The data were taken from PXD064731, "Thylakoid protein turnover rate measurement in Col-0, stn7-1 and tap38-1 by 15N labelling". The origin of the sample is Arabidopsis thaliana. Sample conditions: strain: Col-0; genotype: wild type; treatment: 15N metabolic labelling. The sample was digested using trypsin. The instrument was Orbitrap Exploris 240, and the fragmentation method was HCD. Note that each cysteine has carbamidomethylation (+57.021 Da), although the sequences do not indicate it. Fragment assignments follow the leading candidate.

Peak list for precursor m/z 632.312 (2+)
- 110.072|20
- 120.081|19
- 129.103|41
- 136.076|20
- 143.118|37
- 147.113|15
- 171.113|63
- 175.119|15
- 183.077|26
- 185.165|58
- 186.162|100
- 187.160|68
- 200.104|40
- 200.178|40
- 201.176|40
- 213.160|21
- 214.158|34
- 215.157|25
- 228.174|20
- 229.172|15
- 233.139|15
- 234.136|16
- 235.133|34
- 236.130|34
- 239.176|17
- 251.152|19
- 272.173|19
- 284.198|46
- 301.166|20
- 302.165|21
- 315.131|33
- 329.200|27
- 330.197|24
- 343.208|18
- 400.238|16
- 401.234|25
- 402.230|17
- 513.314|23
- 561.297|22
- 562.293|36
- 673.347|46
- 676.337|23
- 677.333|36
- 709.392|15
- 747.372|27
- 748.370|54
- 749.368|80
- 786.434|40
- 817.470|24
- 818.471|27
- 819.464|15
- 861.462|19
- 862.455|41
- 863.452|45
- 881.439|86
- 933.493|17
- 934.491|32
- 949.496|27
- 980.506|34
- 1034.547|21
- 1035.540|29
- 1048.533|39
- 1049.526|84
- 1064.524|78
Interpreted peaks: {"175.12": "y1", "343.21": "y3", "513.31": "y5", "673.35": "y6", "786.43": "y7", "949.50": "y8", "1064.52": "y9", "200.10": "b2", "315.13": "b3", "183.08": "b2-NH3", "136.08": "imm(Y)"}
Best candidate: AQDYLCGLPAR
Match confidence: tentative
Not ruled out: AQDYLCGLAPR [speculative]
Different peptides fit this precursor.
Precursor neutral mass: 1262.609 Da